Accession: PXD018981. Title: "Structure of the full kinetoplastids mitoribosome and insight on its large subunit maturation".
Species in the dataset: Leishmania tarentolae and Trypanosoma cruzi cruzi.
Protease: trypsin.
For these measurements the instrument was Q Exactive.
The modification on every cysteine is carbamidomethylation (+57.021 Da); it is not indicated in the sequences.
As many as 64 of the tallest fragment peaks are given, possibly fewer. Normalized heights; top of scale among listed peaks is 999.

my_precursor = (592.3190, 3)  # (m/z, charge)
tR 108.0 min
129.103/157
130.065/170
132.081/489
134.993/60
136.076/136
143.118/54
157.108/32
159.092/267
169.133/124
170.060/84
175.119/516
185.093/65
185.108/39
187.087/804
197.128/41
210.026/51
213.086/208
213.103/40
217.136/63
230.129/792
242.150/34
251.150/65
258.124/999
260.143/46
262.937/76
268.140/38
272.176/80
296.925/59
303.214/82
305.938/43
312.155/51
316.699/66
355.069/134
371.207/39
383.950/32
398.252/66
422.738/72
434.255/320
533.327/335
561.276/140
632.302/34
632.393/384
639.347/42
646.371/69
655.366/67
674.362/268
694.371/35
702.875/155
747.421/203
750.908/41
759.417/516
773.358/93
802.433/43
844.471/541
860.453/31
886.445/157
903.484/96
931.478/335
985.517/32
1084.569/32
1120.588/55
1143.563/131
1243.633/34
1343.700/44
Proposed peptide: AWIQRFEPDVVMKR - high, 99%
Modified residues: none | Calculated mass: 1773.9348 Da | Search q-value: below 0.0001 | Protein: Uncharacterized protein (LtaPh_1706900, A0A640KEJ8) | Location: 362-375 | Order not shown by the fragments: A1-W2, Q4-R5
Fragment annotation: y1-H2O = 157.108; immonium W = 159.092; y1 = 175.119; PD-CO internal = 185.093; PD internal = 213.086; a2 = 230.129; IQ internal = 242.150; b2 = 258.124; MK internal = 260.143; y2 = 303.214; PDV internal = 312.155; y5^2 = 316.699; b3 = 371.207; IQR internal = 398.252; y7^2 = 422.738; y3 = 434.255; y4 = 533.327; QRFE internal = 561.276; y5 = 632.393; b5 = 655.366; y11^2 = 702.875; y6 = 747.421; y12-NH3^2 = 750.908; y12^2 = 759.417; b6 = 802.433; y7 = 844.471; a7 = 903.484; b7 = 931.478; y9 = 1120.588; b9 = 1143.563